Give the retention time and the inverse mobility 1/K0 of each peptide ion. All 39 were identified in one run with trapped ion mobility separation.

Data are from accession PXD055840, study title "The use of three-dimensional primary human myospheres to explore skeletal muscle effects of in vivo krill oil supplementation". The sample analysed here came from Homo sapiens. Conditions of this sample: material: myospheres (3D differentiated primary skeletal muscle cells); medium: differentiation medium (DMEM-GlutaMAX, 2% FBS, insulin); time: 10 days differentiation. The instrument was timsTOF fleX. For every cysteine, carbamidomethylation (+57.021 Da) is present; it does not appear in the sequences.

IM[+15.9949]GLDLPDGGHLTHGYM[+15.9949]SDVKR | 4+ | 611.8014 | 22.1 min | 0.895
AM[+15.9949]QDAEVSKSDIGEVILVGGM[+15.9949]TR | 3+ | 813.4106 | 28.6 min | 1.014
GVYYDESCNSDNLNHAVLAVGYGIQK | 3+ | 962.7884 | 30.9 min | 1.011
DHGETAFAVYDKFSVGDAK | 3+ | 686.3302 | 27.4 min | 0.933
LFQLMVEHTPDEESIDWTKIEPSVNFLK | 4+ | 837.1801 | 39.9 min | 1.014
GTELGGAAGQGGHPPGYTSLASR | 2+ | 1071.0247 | 18.3 min | 1.263
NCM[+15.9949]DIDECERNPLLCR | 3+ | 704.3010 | 19.9 min | 0.866
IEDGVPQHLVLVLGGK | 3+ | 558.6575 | 32.6 min | 0.871
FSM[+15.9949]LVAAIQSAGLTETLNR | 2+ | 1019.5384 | 37.3 min | 1.181
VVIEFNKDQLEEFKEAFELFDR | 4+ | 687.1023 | 41.9 min | 0.890
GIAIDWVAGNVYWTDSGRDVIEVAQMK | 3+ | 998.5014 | 40.9 min | 1.079
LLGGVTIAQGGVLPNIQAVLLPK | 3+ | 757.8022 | 42.0 min | 0.993
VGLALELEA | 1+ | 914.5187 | 36.2 min | 1.278
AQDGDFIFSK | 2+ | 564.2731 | 25.3 min | 0.863
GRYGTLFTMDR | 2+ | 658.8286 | 23.3 min | 0.925
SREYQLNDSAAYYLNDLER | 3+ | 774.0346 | 31.3 min | 0.890
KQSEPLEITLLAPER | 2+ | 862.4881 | 30.7 min | 1.069
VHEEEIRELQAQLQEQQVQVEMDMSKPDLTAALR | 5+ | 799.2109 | 36.4 min | 0.967
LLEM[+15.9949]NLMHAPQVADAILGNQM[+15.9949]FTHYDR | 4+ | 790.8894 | 35.6 min | 1.002
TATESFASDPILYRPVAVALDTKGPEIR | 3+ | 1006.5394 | 34.2 min | 1.043
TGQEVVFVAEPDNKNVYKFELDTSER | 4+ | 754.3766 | 30.2 min | 0.958
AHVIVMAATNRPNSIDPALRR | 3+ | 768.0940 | 18.7 min | 0.925
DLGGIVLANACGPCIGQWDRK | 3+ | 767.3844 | 34.0 min | 0.947
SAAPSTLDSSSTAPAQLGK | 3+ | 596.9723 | 18.2 min | 0.863
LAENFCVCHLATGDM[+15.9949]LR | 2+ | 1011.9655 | 26.1 min | 1.137
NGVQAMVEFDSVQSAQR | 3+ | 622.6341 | 28.5 min | 0.865
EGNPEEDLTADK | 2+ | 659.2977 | 14.4 min | 0.880
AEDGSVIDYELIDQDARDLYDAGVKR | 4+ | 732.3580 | 35.6 min | 0.902
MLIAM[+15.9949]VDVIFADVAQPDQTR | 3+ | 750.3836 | 42.1 min | 0.987
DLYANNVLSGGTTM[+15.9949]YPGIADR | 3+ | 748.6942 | 31.7 min | 0.888
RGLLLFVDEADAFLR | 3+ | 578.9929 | 41.4 min | 0.858
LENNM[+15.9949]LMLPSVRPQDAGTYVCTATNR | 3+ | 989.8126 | 30.3 min | 1.042
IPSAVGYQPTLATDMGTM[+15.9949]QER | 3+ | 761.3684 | 27.9 min | 0.963
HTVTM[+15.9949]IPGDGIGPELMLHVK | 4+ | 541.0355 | 30.6 min | 0.871
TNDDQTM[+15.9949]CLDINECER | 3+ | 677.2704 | 17.9 min | 0.872
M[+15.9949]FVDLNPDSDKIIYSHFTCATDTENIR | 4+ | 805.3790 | 32.3 min | 0.984
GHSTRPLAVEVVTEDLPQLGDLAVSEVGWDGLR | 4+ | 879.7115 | 41.9 min | 0.878
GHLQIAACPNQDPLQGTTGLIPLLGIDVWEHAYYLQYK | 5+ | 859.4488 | 42.0 min | 1.038
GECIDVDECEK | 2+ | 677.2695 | 13.3 min | 0.913